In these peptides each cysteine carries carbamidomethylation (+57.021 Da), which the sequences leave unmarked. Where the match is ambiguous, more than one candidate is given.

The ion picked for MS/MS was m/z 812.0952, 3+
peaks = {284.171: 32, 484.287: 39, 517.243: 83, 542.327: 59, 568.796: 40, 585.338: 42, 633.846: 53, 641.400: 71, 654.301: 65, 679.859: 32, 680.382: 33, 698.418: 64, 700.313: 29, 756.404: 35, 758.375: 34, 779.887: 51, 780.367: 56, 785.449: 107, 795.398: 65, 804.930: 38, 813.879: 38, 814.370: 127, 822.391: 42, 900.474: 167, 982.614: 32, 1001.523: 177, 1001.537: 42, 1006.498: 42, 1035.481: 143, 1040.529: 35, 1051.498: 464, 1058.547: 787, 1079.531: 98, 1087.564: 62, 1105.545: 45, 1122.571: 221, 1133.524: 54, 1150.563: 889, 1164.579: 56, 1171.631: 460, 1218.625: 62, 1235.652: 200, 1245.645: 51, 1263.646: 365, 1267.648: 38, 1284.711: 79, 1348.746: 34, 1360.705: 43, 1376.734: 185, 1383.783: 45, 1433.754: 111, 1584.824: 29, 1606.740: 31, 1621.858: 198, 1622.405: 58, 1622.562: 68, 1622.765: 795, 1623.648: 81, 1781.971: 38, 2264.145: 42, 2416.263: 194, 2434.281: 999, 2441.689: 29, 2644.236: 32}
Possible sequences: {"GLAM(+15.99)QHPATQVLIGTDSITSLHK": "99%"}
Mods: oxidation on M4
Molecular formula: C105H176N30O34S
Calculated monoisotopic mass: 2433.2686 Da
Mass error: -2.0 ppm
Intensity explained: 65%
Protein match: E3 ubiquitin-protein ligase UBR4 (Ubr4, A2AN08)
Organism: Mus musculus
Observed mass: 2433.264 Da
Residues whose order the peaks leave open: G1-Q5, P7-A8, T9-Q10, S20-L21, H22-K23
Assigned peaks:
284.17,y2
484.29,y4
585.34,y5
698.42,y6
785.45,y7
900.47,y8
1001.52,y9
1058.55,y10
1171.63,y11
1284.71,y12
1383.78,y13
517.24,b5
654.30,b6
822.39,b8
1051.50,b10
1150.56,b11
1263.65,b12
1376.73,b13
1433.75,b14
1040.53,y10-H2O
1245.65,b12-H2O
679.86,b13-H2O++
1122.57,a11
1235.65,a12
1348.75,a13
2434.28,precursor

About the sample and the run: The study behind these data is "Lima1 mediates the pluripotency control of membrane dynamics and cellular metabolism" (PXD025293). Origin (species): Mus musculus. Sample details: treatment: proximity-dependent biotinylation of Lima1 interactors; extract: anti-biotin antibody enrichment of biotinylated peptides. The peptides result from digestion with trypsin. Which instrument? timsTOF Pro. Fragment m/z values are singly charged equivalents where a charge could be assigned, and as recorded otherwise.